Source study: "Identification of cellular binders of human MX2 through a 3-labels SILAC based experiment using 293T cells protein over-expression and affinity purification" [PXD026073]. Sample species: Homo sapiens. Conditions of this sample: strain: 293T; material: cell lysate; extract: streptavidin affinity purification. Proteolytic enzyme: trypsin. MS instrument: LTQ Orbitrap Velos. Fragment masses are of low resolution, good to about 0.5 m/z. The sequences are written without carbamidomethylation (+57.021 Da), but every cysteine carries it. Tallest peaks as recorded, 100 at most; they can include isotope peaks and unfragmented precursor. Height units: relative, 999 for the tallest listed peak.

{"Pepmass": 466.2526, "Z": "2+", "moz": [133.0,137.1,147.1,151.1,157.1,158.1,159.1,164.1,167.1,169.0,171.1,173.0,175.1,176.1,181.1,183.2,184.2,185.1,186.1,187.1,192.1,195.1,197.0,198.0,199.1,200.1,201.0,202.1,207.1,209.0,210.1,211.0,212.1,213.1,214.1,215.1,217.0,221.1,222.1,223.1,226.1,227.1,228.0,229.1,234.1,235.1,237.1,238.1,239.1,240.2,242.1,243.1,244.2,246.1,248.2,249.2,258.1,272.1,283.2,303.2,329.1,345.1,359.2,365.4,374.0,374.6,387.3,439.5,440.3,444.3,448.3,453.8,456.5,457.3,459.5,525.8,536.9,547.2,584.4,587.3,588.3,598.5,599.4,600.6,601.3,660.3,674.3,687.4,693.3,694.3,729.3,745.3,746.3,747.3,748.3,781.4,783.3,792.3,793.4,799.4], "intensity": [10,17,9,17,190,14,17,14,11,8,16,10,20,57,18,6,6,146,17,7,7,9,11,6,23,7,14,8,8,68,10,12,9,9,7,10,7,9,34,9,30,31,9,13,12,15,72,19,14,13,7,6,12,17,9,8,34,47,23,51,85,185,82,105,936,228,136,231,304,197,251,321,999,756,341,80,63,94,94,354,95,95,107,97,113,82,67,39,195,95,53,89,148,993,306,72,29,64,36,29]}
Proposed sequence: AICLDHAK(+4.03)
Assignment confidence: 99%
Modifications: a SILAC label on K8 | Chemical formula: C39H62[2H]4N12O12S | Error: +1.2 ppm | Backbone bonds with an ion: 5 of 7 | Protein: Ubiquitin carboxyl-terminal hydrolase 9X (USP9X, Q93008) | Protein positions: 1059-1066 | Taxon: Homo sapiens | Observed mass: 930.491 Da | Residues whose order the peaks leave open: A1-I2, L4-D5
Matched peaks: a2 157.1, b2 185.1, y2 222.1, b3 345.1, y3 359.2, y6²⁺ 374.0, y5 587.3, y5+i 588.3, y6-H2O 729.3, y6 747.3, y6+i 748.3, b7 781.4